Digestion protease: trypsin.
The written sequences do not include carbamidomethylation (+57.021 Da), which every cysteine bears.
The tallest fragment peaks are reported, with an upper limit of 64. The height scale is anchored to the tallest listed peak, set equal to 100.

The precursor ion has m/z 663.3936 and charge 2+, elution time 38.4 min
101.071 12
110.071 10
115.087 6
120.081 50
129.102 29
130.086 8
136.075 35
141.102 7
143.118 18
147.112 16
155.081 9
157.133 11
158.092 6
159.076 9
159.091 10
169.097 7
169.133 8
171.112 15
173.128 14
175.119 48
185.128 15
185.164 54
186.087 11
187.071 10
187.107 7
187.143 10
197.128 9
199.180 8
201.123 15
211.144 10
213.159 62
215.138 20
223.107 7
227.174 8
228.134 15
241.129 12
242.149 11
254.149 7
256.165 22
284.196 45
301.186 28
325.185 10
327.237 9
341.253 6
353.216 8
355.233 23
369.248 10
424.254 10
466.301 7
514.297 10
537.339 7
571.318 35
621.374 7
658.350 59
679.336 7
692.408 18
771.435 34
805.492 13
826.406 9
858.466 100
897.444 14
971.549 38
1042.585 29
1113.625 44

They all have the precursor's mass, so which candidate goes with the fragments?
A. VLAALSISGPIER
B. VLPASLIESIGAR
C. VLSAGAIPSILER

A (VLAALSISGPIER). The number of matched b and y ions is 12 for A, 3 for B and 3 for C.

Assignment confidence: 0.99
Identified fragments: int GP 155.081 | int LA-28 157.133 | y1-17 158.092 | int LS-28 173.128 | y1 175.119 | int LA 185.128 | a2 185.164 | int LS 201.123 | int PI 211.144 | b2 213.159 | int LAA 256.165 | b3 284.196 | a4 327.237 | b4 355.233 | int LAAL 369.248 | y4 514.297 | b6-18 537.339 | y5 571.318 | y6 658.350 | y7 771.435 | y8 858.466 | y9 971.549 | y10 1042.585 | y11 1113.625